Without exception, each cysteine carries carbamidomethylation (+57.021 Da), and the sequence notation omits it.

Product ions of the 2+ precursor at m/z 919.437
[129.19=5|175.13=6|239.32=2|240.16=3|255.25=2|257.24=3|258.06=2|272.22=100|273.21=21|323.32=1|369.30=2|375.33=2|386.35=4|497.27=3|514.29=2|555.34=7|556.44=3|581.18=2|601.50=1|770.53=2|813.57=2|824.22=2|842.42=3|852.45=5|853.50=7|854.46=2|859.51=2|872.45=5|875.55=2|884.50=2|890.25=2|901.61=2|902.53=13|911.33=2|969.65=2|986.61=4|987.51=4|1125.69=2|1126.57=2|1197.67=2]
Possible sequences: {"KQEQQAGSEPAEPADPR": "very strong, 99%"}
Bonds covered: 7 of 16
Peak assignments: [(175.13, "y1 +R"), (272.22, "y2 +P"), (555.34, "y5 +PAD"), (852.45, "y8 +PAE"), (257.24, "b2 +KQ"), (386.35, "b3 +E"), (514.29, "b4 +Q"), (986.61, "b9"), (255.25, "y2-NH3"), (240.16, "b2-NH3"), (497.27, "b4-NH3"), (556.44, "y5 M+1")]

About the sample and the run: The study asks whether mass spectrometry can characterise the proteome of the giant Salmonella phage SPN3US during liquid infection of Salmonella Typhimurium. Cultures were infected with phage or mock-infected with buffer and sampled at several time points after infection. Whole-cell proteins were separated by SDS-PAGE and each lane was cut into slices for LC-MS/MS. Sample conditions: organism: Salmonella enterica serovar Typhimurium; material: cells; medium: M9CA medium with glucose. Cleavage enzyme: trypsin. The mass spectrometer was Orbitrap Fusion Lumos. Low-resolution MS/MS; allow 0.5 m/z on fragment masses.